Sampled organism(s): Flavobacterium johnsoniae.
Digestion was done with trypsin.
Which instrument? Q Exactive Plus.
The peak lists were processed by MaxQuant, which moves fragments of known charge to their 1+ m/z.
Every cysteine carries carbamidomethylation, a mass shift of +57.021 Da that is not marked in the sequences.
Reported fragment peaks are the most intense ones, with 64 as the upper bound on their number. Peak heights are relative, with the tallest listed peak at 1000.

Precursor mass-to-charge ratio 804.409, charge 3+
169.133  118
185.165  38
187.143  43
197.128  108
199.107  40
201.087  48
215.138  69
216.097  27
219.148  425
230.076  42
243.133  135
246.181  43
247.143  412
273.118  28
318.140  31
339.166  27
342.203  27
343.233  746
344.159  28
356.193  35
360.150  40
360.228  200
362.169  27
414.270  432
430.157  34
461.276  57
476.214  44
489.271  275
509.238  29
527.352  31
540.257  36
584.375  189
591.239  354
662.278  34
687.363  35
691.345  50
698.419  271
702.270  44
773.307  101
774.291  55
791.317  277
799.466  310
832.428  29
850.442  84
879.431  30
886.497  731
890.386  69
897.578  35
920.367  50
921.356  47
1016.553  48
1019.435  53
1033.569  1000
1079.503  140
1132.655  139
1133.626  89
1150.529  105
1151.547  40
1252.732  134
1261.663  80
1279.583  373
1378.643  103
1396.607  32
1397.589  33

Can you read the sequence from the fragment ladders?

The neutral mass of the precursor (m/z 804.409, 3+) is 2410.205 Da.

y series | from C-terminus | start H2O + H+ (19.018):
y2 246.181: +227.163 = maybe K + V; order not shown
y3 343.233: +97.052 = P
y4 414.270: +71.037 = A
y5 527.352: +113.082 = L/I
y6 584.375: +57.023 = G
y7 698.419: +114.044 = N
y8 799.466: +101.047 = T
y9 886.497: +87.031 = S
y10 1033.569: +147.072 = F
y12 1261.663: +228.094 = maybe D + L/I, or E + V, or M + P, or N + N; order not shown
MH+ minus the last y ion: 1149.55 = an open gap

b ions: N-terminus first, starting mass one proton (1.007):
b2 247.143: +246.136 = maybe F + V; order not shown
b3 360.228: +113.085 = L/I
b4 489.271: +129.043 = E
b6 687.363: +198.092 = maybe P + T; order not shown
b7 850.442: +163.079 = Y
b9 1079.503: +229.061 = maybe D + N; order not shown
b10 1150.529: +71.026 = A
b11 1279.583: +129.054 = E
b12 1378.643: +99.060 = V

Reading, N- to C-terminus: <246.136>LE<198.092>Y<229.061>AEVFSTNGLAP<227.163> (unresolved stretches are given as masses). L stands for leucine or isoleucine, which have the same mass.

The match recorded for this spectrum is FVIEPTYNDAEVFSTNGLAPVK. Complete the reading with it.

FV weighs 246.137, for the gap of 246.136.
PT weighs 198.100, for the gap of 198.092.
ND weighs 229.070, for the gap of 229.061.
VK weighs 227.163, for the gap of 227.163.
Peptide mass: 2410.206 Da (calculated).

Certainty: 99%
Peak labels: 246.181 = y2, 343.233 = y3, 414.270 = y4, 527.352 = y5, 584.375 = y6, 698.419 = y7, 799.466 = y8, 886.497 = y9, 1033.569 = y10, 1261.663 = y12, 247.143 = b2, 360.228 = b3, 489.271 = b4, 687.363 = b6, 850.442 = b7, 1079.503 = b9, 1150.529 = b10, 1279.583 = b11, 1378.643 = b12, 832.428 = b7-18, 219.148 = a2, 461.276 = a4, 169.133 = internal PV-28, 197.128 = internal PV, 199.107 = internal PT, 201.087 = internal AE, 215.138 = internal IE-28, 216.097 = internal TN, 230.076 = internal ND, 243.133 = internal IE, 273.118 = internal TNG, 342.203 = internal VIE, 344.159 = internal PTY-18, 356.193 = internal NGLA, 360.150 = internal STNG, 362.169 = internal PTY, 430.157 = internal NDAE, 476.214 = internal PTYN, 591.239 = internal PTYND, 662.278 = internal PTYNDA